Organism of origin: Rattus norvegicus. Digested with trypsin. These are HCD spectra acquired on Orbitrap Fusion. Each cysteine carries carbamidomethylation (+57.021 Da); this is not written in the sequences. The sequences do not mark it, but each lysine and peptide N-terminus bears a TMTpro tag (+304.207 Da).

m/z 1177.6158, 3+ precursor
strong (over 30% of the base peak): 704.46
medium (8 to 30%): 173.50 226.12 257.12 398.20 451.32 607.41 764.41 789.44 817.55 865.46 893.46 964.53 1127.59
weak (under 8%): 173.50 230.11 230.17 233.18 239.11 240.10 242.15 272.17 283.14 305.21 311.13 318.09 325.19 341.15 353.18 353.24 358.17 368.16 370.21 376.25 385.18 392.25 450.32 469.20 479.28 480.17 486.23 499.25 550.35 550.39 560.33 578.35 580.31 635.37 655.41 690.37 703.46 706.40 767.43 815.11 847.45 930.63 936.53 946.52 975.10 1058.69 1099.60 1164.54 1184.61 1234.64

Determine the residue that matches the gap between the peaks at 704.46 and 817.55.
For a gap of 113.09, the match is leucine or isoleucine (L/I), with residue mass 113.08.

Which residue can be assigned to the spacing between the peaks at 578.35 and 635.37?
Here the gap is 57.02, a match for glycine (G) with its residue mass of 57.02.

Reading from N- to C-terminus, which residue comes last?
It is lysine (K).

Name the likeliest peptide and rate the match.
SSVGETVYGGSDELSDDITQQQLLPGVK (near certain)

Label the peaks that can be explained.
y1 451.32, y2 550.39, y3 607.41, y4 704.46, y5 817.55, y6 930.63, y7 1058.69, b1 392.25, b2 479.28, b3 578.35, b4 635.37, b5 764.41, b6 865.46, b7 964.53, b8 1127.59, b9 1184.61, b3-H2O 560.33, b6-H2O 847.45, b7-H2O 946.52, a3 550.35, a7 936.53, a8 1099.60, internal-TQ 230.11, internal-QL 242.15, internal-QQ 257.12, internal-SDD 318.09, internal-TQQ 358.17, internal-QQL 370.21, internal-QQQ 385.18, internal-TQQQ 486.23, cleaved tag 305.21

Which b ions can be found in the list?
b1, b2, b3, b4, b5, b6, b7, b8 and b9.

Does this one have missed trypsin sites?
None.

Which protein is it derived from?
Transcription elongation factor SPT5 (Supt5h, A0A8I5ZR84), residues 147 to 174.